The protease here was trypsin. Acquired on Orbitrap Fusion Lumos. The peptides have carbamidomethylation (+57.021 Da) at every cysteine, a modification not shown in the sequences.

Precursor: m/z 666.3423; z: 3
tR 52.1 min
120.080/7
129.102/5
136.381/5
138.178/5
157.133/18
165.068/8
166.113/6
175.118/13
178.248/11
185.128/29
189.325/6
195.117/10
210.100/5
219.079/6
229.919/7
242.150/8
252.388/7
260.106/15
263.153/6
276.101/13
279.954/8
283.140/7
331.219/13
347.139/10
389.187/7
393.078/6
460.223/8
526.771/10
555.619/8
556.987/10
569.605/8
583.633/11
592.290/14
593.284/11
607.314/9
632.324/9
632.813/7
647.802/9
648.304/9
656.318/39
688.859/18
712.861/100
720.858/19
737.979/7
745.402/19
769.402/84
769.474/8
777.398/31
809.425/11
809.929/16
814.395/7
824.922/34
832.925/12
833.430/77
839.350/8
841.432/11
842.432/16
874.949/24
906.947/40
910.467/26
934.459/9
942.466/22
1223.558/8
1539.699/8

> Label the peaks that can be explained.
- 175.118: y1 +R
- 331.219: y2 +R
- 166.113: y2^2+
- 526.771: y9^2+
- 592.290: y10^2+ +M
- 656.318: y11^2+ +Q
- 712.861: y12^2+ +I
- 769.402: y13^2+ +I
- 833.430: y14^2+ +Q
- 906.947: y15^2+ +M(+15.99)
- 942.466: y16^2+ +A
- 185.128: b2 +LA
- 460.223: b4 +M(+15.99)Q
- 647.802: y11-NH3^2+
- 824.922: y14-NH3^2+
- 874.949: y15-CH4SO^2+
- 910.467: y16-CH4SO^2+
- 157.133: a2
- 219.079: int. AM(+15.99)
- 242.150: int. QI
- 260.106: int. QM
- 276.101: int. M(+15.99)Q
- 347.139: int. AM(+15.99)Q
- 389.187: int. M(+15.99)QI
- 648.304: y11-NH3^2+ M+1

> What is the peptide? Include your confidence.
{"LAM(+15.99)QIIQMAGMYLGERR": 0.99}